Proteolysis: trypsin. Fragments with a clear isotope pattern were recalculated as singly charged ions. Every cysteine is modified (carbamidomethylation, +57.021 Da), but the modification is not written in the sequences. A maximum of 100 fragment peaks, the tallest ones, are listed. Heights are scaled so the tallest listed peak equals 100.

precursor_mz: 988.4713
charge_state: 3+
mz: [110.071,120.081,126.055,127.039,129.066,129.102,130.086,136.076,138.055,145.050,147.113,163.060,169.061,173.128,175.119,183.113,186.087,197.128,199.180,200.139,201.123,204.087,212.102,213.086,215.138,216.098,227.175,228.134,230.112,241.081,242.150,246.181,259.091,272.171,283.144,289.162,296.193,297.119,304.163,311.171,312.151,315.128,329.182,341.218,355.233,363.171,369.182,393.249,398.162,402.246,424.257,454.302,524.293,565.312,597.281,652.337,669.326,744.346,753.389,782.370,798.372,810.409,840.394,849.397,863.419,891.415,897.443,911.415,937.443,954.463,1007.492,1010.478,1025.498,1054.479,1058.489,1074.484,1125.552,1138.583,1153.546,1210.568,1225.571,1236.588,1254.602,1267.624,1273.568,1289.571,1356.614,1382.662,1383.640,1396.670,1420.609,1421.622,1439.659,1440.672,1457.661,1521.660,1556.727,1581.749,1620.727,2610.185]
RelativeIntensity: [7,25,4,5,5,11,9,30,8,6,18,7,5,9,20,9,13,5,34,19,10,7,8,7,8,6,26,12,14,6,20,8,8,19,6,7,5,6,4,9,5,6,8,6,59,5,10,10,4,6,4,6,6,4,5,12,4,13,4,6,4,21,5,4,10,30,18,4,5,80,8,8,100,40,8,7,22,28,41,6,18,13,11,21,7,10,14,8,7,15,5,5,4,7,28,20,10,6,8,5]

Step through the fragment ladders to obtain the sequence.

Precursor m/z 988.4713, charge 3+, neutral mass 2962.392 Da.

With water plus a proton (19.018) as the starting point, the y ladder from the C-terminus reads:
y1 175.119: +156.101 = R
y2 289.162: +114.043 = N
y3 402.246: +113.084 = L/I
y4 565.312: +163.066 = Y
y5 652.337: +87.025 = S
y6 753.389: +101.052 = T
y7 810.409: +57.020 = G
y8 897.443: +87.034 = S
y9 954.463: +57.020 = G
y10 1025.498: +71.035 = A
y11 1138.583: +113.085 = L/I
y12 1267.624: +129.041 = E
y13 1396.670: +129.046 = E
y15 1581.749: +185.079 = maybe A + N, or G + Q; order not shown
Last y ion to whole peptide (MH+): 1381.65 = a gap, left open

Take a proton (1.007) as the start and read the b series from the N-terminus:
b2 213.086: +212.079 = maybe D + P; order not shown
b3 369.182: +156.096 = R
b5 597.281: +228.099 = maybe D + L/I, or E + V, or M + P, or N + N; order not shown
b6 744.346: +147.065 = F
b7 891.415: +147.069 = F
b8 1054.479: +163.064 = Y
b9 1153.546: +99.067 = V
b10 1254.602: +101.056 = T
b11 1382.662: +128.060 = Q

Putting the steps together: [212.079]R[228.099]FFYVTQ[185.079]EELAGSGTSYLNR. This is not a full sequence. I and L are not distinguished.

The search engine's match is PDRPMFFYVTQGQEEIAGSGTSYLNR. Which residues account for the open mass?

212.079 = PD (calculated 212.080)
228.099 = PM (calculated 228.093)
185.079 = GQ (calculated 185.080)
The whole peptide comes to 2962.392 Da, against 2962.392 measured.

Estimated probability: 99%
Fragment annotation: 120.081 = immonium F; 129.066 = int AG; 136.076 = immonium Y; 173.128 = int VT-28; 175.119 = y_1; 183.113 = int VT-18; 186.087 = int QG; 200.139 = int LN-28; 201.123 = int VT; 212.102 = int TQ-18; 213.086 = b_2; 216.098 = int AGS; 228.134 = int LN; 230.112 = int TQ; 241.081 = int EE-18; 242.150 = int IAG; 259.091 = int EE; 289.162 = y_2; 297.119 = int GQE-18; 311.171 = int VTQ-18; 315.128 = int GQE; 329.182 = int VTQ; 369.182 = b_3; 402.246 = y_3; 565.312 = y_4; 597.281 = b_5; 652.337 = y_5; 744.346 = b_6; 753.389 = y_6; 782.370 = y_15-18^2; 810.409 = y_7; 863.419 = a_7; 891.415 = b_7; 897.443 = y_8; 937.443 = y_9-17; 954.463 = y_9; 1007.492 = y_10-18; 1025.498 = y_10; 1054.479 = b_8; 1125.552 = a_9; 1138.583 = y_11; 1153.546 = b_9; 1236.588 = b_10-18; 1254.602 = b_10; 1267.624 = y_12; 1382.662 = b_11; 1396.670 = y_13; 1581.749 = y_15